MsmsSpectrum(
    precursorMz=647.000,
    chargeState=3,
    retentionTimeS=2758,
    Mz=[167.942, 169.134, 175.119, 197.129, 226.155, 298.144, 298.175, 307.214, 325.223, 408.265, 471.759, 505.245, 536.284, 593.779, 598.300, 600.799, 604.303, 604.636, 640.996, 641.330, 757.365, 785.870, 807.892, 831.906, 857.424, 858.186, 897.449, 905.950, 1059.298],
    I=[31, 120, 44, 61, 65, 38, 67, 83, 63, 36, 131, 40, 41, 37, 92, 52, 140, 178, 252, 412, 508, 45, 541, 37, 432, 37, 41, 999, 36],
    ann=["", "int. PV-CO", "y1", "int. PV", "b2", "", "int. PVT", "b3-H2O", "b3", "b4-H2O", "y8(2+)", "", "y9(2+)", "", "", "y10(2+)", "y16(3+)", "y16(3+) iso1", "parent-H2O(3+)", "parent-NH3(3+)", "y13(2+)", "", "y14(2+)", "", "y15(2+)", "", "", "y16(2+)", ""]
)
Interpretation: KPVTPSEEEIRENPASR
Reliability: 99%
Chemical formula: C81H135N25O30 | Matched intensity: 91% | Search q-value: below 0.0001

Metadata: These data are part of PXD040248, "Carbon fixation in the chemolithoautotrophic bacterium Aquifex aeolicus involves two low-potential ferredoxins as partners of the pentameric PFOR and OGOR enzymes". Sample source (organism): Aquifex aeolicus. Sample details: strain: VF5; material: cells; medium: SME mineral medium with H2/CO2 and thiosulfate; time: late exponential phase; extract: soluble fraction. The protein sample was treated with trypsin for digestion. Tandem mass spectra were obtained on Q Exactive by means of HCD fragmentation.